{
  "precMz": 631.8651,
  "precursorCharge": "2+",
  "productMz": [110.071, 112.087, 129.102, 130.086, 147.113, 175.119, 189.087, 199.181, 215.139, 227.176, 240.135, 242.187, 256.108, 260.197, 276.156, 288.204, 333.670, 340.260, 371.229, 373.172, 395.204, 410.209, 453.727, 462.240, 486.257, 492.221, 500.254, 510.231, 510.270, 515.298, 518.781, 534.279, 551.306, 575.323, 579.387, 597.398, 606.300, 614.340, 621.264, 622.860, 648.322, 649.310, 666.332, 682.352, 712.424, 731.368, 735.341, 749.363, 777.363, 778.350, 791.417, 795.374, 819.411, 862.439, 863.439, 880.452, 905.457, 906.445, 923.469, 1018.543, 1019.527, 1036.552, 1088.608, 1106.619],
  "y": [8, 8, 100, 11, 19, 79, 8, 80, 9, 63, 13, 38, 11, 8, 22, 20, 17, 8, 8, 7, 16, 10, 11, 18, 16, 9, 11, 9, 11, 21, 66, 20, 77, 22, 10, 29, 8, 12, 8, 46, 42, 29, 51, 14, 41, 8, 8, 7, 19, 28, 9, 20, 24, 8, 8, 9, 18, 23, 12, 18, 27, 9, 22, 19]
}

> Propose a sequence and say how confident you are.
  LILKEN[Deamidated]GYRR: 0.99

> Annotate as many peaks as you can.
175.119 = y1, 551.306 = y4, 666.332 = y5, 333.670 = y5++, 795.374 = y6, 923.469 = y7, 462.240 = y7++, 1036.552 = y8, 518.781 = y8++, 575.323 = y9++, 227.176 = b2, 340.260 = b3, 597.398 = b5, 712.424 = b6, 1088.608 = b9, 534.279 = y4-NH3, 649.310 = y5-NH3, 777.363 = y6-H2O, 778.350 = y6-NH3, 905.457 = y7-H2O, 906.445 = y7-NH3, 453.727 = y7-NH3++, 1018.543 = y8-H2O, 1019.527 = y8-NH3, 510.270 = y8-NH3++, 579.387 = b5-H2O, 199.181 = a2, 622.860 = p-H2O++, 242.187 = int(LK), 371.229 = int(LKE), 373.172 = int(KEN[Deamidated]), 486.257 = int(LKEN[Deamidated]), 492.221 = int(N[Deamidated]GYR), 112.087 = imm R-NH3

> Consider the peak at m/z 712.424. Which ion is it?
That peak, m/z 712.424, is b6: the first 6 residues (LILKEN), charge 1+.

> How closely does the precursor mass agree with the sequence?
The m/z calculates to 631.8644, so the error is +1.1 ppm.

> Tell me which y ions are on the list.
y1, y4, y5, y6, y7, y8 and y9.